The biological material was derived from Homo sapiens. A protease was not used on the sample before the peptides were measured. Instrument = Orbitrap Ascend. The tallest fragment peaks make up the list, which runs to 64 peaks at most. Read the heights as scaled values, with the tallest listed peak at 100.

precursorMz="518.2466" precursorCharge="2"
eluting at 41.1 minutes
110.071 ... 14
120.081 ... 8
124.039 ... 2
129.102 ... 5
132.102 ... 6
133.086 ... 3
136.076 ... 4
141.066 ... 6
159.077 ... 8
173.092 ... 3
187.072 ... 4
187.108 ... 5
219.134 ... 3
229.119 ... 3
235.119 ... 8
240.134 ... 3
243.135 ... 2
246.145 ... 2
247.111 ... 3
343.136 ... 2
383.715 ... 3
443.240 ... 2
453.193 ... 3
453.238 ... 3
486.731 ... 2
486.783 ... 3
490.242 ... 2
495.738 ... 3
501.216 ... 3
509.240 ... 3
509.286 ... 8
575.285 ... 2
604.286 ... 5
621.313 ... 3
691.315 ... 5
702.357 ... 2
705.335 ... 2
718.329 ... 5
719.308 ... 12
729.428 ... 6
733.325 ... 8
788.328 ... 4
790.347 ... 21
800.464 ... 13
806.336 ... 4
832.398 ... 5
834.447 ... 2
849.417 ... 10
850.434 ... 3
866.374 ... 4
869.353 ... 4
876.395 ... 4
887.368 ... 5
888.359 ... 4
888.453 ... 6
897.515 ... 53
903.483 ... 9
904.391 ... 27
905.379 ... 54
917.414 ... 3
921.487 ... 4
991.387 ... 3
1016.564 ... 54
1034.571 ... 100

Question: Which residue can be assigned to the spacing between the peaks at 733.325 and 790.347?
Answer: The spacing of 57.022 matches glycine (G), whose residue mass is 57.021.

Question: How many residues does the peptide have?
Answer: It has 9 residues.

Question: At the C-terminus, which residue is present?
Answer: L/I, leucine or isoleucine.

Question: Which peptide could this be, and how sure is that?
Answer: GEFRNEGNL 99%

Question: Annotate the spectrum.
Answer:
  132.102 y1
  246.145 y2
  702.357 y6
  849.417 y7
  187.072 b2
  490.242 b4
  604.286 b5
  733.325 b6
  790.347 b7
  904.391 b8
  229.119 y2-NH3
  832.398 y7-NH3
  887.368 b8-NH3
  159.077 a2
  705.335 a6
  876.395 a8
  509.240 precursor-H2O^2
  120.081 imm. F

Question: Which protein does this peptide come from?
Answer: Toll-like receptor 4 (TLR4, O00206), residues 261 to 269.

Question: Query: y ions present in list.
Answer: y1, y2, y6 and y7.